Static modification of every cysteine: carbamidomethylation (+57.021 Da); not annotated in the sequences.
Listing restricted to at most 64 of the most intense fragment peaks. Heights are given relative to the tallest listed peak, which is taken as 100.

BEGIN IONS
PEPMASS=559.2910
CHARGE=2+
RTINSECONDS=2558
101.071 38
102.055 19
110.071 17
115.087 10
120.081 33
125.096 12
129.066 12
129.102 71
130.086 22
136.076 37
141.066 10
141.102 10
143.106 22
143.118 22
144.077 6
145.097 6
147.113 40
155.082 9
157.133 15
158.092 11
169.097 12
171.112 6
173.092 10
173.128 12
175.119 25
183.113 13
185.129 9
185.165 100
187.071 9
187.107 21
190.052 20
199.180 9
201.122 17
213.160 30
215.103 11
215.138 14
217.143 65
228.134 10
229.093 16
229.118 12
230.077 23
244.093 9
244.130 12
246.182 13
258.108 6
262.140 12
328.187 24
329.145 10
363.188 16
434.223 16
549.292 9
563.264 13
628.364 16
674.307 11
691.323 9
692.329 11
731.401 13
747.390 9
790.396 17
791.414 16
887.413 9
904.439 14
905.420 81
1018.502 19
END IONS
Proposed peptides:
  VLDVQEATDK (99%)
Modified residues: none; Precursor mass error: +1.1 ppm; Share of listed intensity explained: 46%; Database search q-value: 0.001; Protein match: PsbP C-terminal domain-containing protein (D9Q98_003781, A0A9D4YXG9); Observed mass: 1116.567 Da; Termini: one end was not made by the enzyme
Marked peaks:
immonium Q 101.071
immonium E 102.055
y1-H2O 129.102
y1-NH3 130.086
y1 147.113
a2 185.165
b2 213.160
y2-H2O 244.130
y2 262.140
b3 328.187
int(QEA) 329.145
y3 363.188
y4 434.223
y5 563.264
y6-NH3 674.307
y6 691.323
y7 790.396
y8-H2O 887.413
y8 905.420
y9 1018.502

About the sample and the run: Species: Chlorella vulgaris. Pellets bead-homogenised in TRIS/NaCl/TCEP buffer with CHAPS rinse; acetone precipitation, TCEP reduction, iodoacetamide alkylation, trypsin digestion, C18 stage-tip desalting; nano-LC reversed-phase C18 245 min gradient on Q Exactive, DDA Top10 HCD, label-free. Sample conditions: material: whole cells; treatment: spark discharge; extract: pellet; time: directly processed. Digestion enzyme: trypsin. Spectra were acquired by HCD fragmentation; the instrument was Q Exactive.